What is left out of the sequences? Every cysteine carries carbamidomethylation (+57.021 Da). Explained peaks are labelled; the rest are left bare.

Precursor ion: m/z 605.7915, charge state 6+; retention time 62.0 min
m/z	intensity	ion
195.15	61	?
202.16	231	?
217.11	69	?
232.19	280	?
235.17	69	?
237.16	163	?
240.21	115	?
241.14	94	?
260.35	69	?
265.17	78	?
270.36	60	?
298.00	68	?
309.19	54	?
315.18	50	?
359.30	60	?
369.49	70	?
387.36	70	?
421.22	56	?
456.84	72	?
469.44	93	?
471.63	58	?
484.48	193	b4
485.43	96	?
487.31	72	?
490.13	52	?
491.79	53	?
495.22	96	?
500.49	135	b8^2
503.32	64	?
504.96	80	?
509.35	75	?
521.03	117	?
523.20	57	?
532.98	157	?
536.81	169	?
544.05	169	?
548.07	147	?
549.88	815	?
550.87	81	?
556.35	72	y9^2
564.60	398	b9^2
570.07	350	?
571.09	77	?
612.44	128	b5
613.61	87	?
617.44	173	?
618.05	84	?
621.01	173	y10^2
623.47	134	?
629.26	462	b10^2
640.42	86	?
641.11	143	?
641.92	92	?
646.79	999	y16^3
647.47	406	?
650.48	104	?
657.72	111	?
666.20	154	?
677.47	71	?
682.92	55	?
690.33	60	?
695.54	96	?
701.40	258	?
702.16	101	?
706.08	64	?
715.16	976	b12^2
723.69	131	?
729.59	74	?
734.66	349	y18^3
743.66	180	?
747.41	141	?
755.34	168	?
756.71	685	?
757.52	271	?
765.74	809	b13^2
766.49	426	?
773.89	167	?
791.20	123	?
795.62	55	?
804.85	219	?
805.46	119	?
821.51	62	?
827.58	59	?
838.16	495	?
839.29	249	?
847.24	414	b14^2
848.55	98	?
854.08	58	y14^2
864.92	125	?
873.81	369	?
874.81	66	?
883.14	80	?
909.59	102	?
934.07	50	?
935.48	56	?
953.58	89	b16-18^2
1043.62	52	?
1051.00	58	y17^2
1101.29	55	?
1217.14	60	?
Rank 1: LRVDKNSWQEGDTYACVVMHEALHNHYTQK (confidence 99%)
Modified residues: only the fixed ones
Error: +3.1 ppm
Matched intensity: 31%
Neutral mass: 3628.705 Da
Order taken from the database: L1-D4, N6-W8, G11-D12, A15-C16, V17-H20, A22-K30

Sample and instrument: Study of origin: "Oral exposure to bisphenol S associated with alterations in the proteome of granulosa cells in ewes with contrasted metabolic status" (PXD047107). The specimen is from Ovis aries. Proteins were proteolysed with trypsin. These spectra were measured on LTQ Orbitrap Velos. Expect fragment mass errors of up to 0.5 m/z.